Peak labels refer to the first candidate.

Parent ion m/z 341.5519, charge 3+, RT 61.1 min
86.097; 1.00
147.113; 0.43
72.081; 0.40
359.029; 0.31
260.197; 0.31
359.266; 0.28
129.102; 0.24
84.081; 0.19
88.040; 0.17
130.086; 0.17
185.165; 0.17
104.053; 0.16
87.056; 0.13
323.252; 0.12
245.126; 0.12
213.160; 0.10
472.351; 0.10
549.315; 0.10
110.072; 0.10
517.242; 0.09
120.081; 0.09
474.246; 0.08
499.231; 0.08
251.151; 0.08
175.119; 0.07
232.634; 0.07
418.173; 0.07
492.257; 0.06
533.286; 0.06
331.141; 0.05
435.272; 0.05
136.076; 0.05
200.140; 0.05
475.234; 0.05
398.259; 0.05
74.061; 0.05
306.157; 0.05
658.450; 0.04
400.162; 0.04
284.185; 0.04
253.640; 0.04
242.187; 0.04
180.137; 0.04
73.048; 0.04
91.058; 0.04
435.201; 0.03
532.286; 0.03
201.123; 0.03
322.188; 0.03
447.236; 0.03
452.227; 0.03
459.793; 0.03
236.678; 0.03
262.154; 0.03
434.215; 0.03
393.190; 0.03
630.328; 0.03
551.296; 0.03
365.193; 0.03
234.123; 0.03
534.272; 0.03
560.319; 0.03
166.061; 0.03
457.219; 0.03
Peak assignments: y1 = 147.113 | y1++ = 74.061 | y2 = 260.197 | y3 = 359.266 | y3++ = 180.137 | y4 = 472.351 | y4++ = 236.678 | y6 = 658.450 | y7++ = 398.259 | b3 = 365.193 | b4 = 452.227 | b5 = 551.296 | y1-H2O = 129.102 | y1-NH3 = 130.086 | y2-H2O = 242.187 | b4-H2O = 434.215 | b4-NH3 = 435.201 | b5-H2O = 533.286 | b5-NH3 = 534.272 | a1 = 87.056 | a2 = 200.140 | internal-VL-CO = 185.165 | internal-VL = 213.160 | internal-LH = 251.151 | Imm-V = 72.081 | Imm-K-NH3 = 84.081 | Imm-L/I = 86.097 | Imm-H = 110.072
Top candidate: NLHSVLVIK (99%)
PTMs: none | Chemical formula: C47H83N13O12 | Precursor error: +5.3 ppm | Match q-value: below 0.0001 | Organism: Homo sapiens

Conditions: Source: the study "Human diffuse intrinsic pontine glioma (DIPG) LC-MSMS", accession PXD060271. Taxon: Homo sapiens. Proteins were proteolysed with trypsin. Tandem mass spectra were obtained on Q Exactive HF by means of HCD fragmentation.